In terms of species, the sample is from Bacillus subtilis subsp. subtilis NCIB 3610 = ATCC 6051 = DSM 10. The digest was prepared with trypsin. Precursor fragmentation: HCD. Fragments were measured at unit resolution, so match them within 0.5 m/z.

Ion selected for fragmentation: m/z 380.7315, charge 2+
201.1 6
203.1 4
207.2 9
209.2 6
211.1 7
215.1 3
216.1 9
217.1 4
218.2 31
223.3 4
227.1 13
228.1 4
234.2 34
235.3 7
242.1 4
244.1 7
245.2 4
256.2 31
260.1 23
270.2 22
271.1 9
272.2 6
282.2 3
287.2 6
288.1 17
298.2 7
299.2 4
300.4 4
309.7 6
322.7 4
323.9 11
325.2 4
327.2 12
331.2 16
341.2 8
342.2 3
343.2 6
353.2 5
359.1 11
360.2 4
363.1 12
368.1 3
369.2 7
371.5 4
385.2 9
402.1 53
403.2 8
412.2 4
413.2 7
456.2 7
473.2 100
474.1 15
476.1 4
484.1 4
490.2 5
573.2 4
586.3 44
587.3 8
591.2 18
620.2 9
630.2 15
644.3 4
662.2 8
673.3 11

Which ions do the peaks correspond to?
y2-17 201.1 | y2 218.2 | a3 260.1 | b3-18 270.2 | b3 288.1 | y3 331.2 | b4-18 341.2 | b4 359.1 | b4 M+1 360.2 | y4-17 385.2 | y4 402.1 | y4 M+1 403.2 | b5-18 412.2 | y5-17 456.2 | y5 473.2 | y5 M+1 474.1 | y6 586.3 | y6 M+1 587.3 | y7 673.3

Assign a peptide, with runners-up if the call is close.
{"SSLAAIAK": 0.99}

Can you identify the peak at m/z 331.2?
The signal at m/z 331.2 is annotated y3: the last 3 residues (IAK), charge 1+.

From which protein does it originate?
Heptaprenyl diphosphate synthase component 2 (hepT, P31114), residues 334 to 341.

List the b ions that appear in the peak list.
b3 and b4.

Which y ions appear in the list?
y2, y3, y4, y5, y6 and y7.